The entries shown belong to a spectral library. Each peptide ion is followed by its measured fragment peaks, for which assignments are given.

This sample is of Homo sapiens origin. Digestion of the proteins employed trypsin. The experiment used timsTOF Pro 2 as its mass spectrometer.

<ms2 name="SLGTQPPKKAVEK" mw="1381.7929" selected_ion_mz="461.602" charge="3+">
<productMz>251.120 261.694 263.178 306.194 359.164 365.659 368.235 375.227 375.732 385.188 394.865 435.909 441.885 446.267 449.233 450.570 451.423 453.954 455.568 456.257 474.759 476.237 486.269 488.233 504.794 521.746 526.250 549.791 552.232 557.277 582.829 587.827 590.293 591.847 592.339 599.351 610.282 611.352 619.293 626.242 649.887 651.408 659.372 682.398 702.444 714.374 719.347 762.450 764.406 779.434 799.514 808.665 835.374 865.416 870.357 878.529 893.524 896.556 923.504 932.422 1007.588 1191.542 1279.607 1747.747</productMz>
<height>8 11 9 8 10 8 8 7 8 7 8 15 21 9 11 10 10 15 12 12 11 7 36 10 9 9 7 12 10 15 14 10 13 31 75 69 28 11 8 9 8 12 8 10 9 14 7 8 9 7 16 7 9 36 14 23 7 100 29 17 36 7 31 27</height>
<annotation>"" "" "" "" "" "" "" "y3" "" "" "" "" "" "y4" "" "" "" "" "" "" "" "" "" "" "b10^2+" "" "" "" "" "" "y11-18^2+" "" "" "y11^2+" "" "" "" "" "" "" "" "" "" "" "y6" "" "" "" "" "" "y7" "" "" "" "" "y8-18" "" "y8" "" "" "y9-17" "" "" ""</annotation>
</ms2>
Confidence in the match: 0.99